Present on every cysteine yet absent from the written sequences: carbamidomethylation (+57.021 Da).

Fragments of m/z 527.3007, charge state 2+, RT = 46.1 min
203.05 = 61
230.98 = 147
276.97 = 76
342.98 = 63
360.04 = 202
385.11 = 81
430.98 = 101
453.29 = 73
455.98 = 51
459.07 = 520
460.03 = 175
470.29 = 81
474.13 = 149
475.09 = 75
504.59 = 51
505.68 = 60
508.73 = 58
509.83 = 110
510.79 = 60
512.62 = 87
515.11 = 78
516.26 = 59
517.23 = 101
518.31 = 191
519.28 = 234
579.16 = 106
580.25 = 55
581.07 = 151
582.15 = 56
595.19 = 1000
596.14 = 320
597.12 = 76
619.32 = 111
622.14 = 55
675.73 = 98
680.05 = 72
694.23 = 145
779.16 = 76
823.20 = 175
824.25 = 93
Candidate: TEEVPLPLR
Match confidence: highly likely, 95%
Molecular formula: C47H80N12O15; Calculated monoisotopic mass: 1052.5866 Da; Precursor mass error: +0.2 ppm; Matched intensity: 52%; Cleavages seen: 4 of 8; Neutral mass: 1052.587 Da; Residues the ladder does not order: T1-E2, P5-L6, P7-R9
Ion assignments: 203.05 a2, 230.98 b2, 342.98 b3-17, 360.04 b3, 385.11 y3, 459.07 b4, 460.03 b4 M+1, 518.31 prec-18^2, 595.19 y5, 596.14 y5 M+1, 694.23 y6

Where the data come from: Untargeted LC-MS runs of samples labelled Opuntia (prickly pear cactus), in two groups coded E and EndoR that were acquired on different occasions. Digestion: trypsin. Tandem mass spectra were obtained by CID. Fragment m/z values are accurate only to about 0.5.